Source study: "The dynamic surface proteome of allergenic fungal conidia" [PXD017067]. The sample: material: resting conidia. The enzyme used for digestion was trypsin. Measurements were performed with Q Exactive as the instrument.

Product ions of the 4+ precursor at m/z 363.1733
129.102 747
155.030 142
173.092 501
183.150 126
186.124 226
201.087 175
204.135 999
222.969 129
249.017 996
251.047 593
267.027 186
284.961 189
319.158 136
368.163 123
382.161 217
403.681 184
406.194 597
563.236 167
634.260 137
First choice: AESNSHHAPLSDGK
Est. probability: 90%
Calculated mass: 1448.6644 Da | Share of listed intensity explained: 55% | Bonds covered: 5 of 13 | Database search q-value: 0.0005 | From protein: Ribonuclease mitogillin (mitF, P67875) | Order not shown by the fragments: A1-E2, S3-H7, A8-L10, G13-K14
Assigned peaks: y1-H2O = 129.102, a2 = 173.092, y2-H2O = 186.124, b2 = 201.087, y2 = 204.135, y3 = 319.158, b7++ = 382.161, y4 = 406.194